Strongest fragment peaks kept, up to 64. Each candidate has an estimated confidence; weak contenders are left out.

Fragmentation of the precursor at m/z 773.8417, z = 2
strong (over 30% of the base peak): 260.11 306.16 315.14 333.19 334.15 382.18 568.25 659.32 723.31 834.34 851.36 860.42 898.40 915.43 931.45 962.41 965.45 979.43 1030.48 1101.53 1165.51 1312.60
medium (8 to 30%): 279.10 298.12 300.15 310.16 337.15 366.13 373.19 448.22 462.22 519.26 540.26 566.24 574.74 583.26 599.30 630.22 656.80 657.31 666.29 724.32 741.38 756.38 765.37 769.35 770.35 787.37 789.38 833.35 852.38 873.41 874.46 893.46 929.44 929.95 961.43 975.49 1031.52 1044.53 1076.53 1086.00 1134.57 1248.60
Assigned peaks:
306.16,internal-FW-CO
315.14,internal-WQ
333.19,y2
334.15,internal-FW
382.18,b3
448.22,y3
462.22,internal-FWQ
519.26,y4
540.26,a4
568.25,b4
574.74,y9-NH3++
583.26,y9++
656.80,y10++
659.32,y6-CH4SO
666.29,y5
723.31,y6
787.37,y7-CH4SO
834.34,y7-NH3
851.36,y7
915.43,y8-CH4SO
962.41,y8-NH3
979.43,y8
1165.51,y9
Candidate: SFFWQQGM[Oxidation]ADWK (confidence 0.99)
Mods: oxidation on M8
Calculated mass: 1545.6711 Da
Matched intensity: 56%
Bonds covered: 9 of 11
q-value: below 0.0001
Measured neutral mass: 1545.669 Da

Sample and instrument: Origin (species): Myxococcus xanthus. Experimental condition: material: cells; treatment: biotin 100 µM and cephalexin 35 µg/ml; time: 4 h; medium: 1% CTT liquid medium; extract: streptavidin enrichment of biotinylated proteins, on-bead tryptic digest. Digestion enzyme: trypsin. Which instrument and fragmentation? Orbitrap Exploris 480 and HCD.